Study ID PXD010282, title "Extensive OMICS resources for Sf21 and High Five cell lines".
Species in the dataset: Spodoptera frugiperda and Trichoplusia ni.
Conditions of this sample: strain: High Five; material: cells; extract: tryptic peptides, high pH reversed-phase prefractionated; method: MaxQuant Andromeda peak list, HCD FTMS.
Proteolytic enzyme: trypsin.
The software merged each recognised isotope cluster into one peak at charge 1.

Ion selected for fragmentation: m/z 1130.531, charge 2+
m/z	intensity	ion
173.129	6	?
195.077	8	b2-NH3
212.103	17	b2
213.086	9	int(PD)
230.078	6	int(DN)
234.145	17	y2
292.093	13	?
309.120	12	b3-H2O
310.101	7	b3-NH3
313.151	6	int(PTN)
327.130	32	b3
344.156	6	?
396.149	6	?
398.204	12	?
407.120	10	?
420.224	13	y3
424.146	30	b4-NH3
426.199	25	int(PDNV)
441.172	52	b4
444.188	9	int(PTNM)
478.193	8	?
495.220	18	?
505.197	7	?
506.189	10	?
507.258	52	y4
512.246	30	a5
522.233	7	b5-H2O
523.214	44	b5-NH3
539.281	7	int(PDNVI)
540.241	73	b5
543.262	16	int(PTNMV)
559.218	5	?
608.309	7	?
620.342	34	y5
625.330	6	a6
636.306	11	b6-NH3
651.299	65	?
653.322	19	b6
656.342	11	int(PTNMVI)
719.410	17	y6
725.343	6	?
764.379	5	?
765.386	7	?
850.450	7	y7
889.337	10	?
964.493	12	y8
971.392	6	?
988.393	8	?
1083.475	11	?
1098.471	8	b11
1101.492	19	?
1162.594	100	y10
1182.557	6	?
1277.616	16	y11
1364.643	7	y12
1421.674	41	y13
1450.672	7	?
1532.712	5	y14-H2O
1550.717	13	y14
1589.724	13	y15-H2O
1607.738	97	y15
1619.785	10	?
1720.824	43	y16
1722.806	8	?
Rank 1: NPDNVIGEGSDPTNMVISWSK
P(correct): 0.99
Other contenders: nothing close
PTMs: none; Calculated mass: 2259.0478 Da; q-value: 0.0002; Protein: Hemolin (LOC113502124, A0A7E5WF33); Position in protein: 710-730; Residues the ladder does not order: N1-P2, P12-T13, S20-K21